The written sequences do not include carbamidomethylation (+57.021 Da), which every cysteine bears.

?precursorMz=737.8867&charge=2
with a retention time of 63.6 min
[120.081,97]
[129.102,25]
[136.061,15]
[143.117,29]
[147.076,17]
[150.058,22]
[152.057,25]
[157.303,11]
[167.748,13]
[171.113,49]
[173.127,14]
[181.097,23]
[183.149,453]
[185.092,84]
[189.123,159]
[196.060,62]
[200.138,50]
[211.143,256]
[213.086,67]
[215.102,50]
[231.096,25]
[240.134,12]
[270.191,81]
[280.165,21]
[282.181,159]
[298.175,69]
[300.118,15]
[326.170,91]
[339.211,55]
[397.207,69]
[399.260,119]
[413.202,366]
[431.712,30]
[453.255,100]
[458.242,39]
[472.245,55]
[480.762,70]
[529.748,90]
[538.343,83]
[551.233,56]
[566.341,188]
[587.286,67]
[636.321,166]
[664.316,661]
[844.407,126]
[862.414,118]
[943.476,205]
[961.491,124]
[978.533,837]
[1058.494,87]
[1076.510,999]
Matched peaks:
  171.113 y2-H2O
  183.149 internal LP-CO
  185.092 internal DP-CO
  189.123 y2
  211.143 internal LP
  213.086 internal DP
  215.102 internal VD
  270.191 b2
  280.165 internal PTV-H2O
  282.181 internal PIA
  298.175 internal PTV
  326.170 internal DPI
  339.211 b3-H3PO4
  397.207 internal DPIA
  399.260 y4
  413.202 internal PTVD
  431.712 b7++
  453.255 b4-H3PO4
  472.245 b8-H2O++
  551.233 b4
  566.341 b5-H3PO4
  587.286 b10++
  636.321 a5
  664.316 b5
  844.407 b7-H2O
  862.414 b7
  943.476 b8-H2O
  961.491 b8
  978.533 b9-H3PO4
  1058.494 b9-H2O
  1076.510 b9
Likeliest peptide: RLS[+79.9663]NLPTVDPIAV, probability 0.99
Modified residues: phosphorylation on S3
Molecular formula: C62H108N17O22P
Monoisotopic mass: 1473.7592 Da
Explained intensity: 89%
Species: Homo sapiens

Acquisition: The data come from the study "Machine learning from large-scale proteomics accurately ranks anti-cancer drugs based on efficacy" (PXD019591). Taxonomy: Homo sapiens. The sample: material: cancer cell line. Protein digestion was performed with trypsin. The data come from Q Exactive Plus.